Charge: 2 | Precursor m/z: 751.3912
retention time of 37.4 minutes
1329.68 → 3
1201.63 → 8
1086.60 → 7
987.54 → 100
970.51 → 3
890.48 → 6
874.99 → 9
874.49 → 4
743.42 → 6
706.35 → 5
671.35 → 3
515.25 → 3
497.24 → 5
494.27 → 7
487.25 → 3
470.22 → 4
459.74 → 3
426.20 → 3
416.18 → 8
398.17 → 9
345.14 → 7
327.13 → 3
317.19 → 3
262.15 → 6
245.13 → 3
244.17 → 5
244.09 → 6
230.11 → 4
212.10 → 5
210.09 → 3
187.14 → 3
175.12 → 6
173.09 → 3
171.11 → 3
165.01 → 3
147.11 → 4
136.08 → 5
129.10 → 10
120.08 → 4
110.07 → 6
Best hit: ATGADVPFAQNIAAR (secure)
Modifications: none
Chemical formula: C65H104N20O21
Matched intensity: 74%
Backbone bonds with an ion: 9 of 14
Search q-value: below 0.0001
Species: Prevotella intermedia
Stretches of unproven order: A1-T2, A9-I12
Peak identities: 120.08: imm(F) | 173.09: b(2)+ | 175.12: y(1)+ | 212.10: b(3)-H2O+ | 230.11: b(3)+ | 244.09: internal GAD | 245.13: internal PF | 317.19: y(3)+ | 345.14: internal TGAD | 398.17: b(5)-H2O+ | 416.18: b(5)+ | 487.25: a(6)+ | 494.27: y(9)++ | 497.24: b(6)-H2O+ | 515.25: b(6)+ | 671.35: internal PFAQNI | 743.42: y(7)+ | 890.48: y(8)+ | 970.51: y(9)-NH3+ | 987.54: y(9)+ | 1086.60: y(10)+ | 1201.63: y(11)+ | 1329.68: y(13)+

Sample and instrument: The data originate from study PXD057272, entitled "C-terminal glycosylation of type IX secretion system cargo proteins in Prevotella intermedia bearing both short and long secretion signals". The sample material stems from Prevotella intermedia ATCC 25611 = DSM 20706. The protein sample was treated with trypsin for digestion. The peptides were measured on Orbitrap Fusion Lumos.